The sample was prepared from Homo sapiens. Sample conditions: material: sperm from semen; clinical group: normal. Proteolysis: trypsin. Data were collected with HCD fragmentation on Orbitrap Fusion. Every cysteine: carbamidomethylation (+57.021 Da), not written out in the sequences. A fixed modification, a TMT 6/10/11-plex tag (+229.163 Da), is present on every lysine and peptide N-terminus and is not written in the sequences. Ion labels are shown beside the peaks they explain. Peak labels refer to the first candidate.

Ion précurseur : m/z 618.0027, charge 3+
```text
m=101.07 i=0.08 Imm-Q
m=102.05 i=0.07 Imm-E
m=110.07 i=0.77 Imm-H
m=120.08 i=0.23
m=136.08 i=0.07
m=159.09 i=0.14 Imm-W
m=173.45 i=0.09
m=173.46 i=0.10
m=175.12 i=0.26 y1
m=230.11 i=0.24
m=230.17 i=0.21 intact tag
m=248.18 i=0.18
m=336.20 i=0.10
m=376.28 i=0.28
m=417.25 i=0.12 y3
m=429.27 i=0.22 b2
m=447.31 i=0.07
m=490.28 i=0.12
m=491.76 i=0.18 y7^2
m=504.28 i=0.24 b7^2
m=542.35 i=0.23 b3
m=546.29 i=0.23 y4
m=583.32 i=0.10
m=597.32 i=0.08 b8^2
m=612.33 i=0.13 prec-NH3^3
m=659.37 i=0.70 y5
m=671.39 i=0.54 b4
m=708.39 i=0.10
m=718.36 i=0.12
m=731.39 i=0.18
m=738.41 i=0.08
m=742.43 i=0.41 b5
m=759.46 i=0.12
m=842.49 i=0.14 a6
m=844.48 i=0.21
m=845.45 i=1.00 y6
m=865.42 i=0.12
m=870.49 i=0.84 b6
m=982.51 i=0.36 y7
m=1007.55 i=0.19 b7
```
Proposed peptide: AQLEAQHWLELER
Confidence in the match: confident, 99%
Calculated monoisotopic mass: 1850.9842 Da | Precursor error: +1.1 ppm | Intensity explained: 74% | Order not fixed by the main ion series: A1-Q2, L11-E12